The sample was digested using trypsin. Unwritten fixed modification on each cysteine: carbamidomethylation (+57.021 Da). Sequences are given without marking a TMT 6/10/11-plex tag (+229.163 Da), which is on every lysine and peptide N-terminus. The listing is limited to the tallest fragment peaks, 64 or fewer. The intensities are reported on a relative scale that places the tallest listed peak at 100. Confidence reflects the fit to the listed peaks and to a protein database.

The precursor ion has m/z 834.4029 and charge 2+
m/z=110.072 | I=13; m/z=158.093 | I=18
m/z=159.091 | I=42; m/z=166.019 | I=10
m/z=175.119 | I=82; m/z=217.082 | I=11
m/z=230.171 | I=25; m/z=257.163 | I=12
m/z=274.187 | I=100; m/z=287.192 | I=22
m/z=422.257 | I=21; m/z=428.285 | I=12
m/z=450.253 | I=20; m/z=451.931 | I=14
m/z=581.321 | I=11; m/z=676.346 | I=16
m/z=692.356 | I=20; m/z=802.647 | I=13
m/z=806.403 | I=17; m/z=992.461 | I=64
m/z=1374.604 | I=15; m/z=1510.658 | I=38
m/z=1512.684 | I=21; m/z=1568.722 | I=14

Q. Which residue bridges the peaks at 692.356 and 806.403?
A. The residue matching the gap of 114.047 is asparagine (N), residue mass 114.043.

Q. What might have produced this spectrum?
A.
* GYNQNGEWSEVR | 0.99

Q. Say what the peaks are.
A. 158.093 [y1-NH3], 159.091 [imm(W)], 175.119 [y1], 217.082 [int SE], 230.171 [intact tag], 257.163 [y2-NH3], 274.187 [y2], 287.192 [b1], 422.257 [a2], 450.253 [b2], 676.346 [y5], 692.356 [b4], 806.403 [b5], 992.461 [b7]

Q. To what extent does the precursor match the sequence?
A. The m/z should be 834.4024 in theory, so the error is +0.6 ppm.

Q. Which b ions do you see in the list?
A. b1, b2, b4, b5 and b7.

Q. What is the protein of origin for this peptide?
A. Tyrosine-protein kinase ABL2 (ABL2, P42684), residues 138 to 149.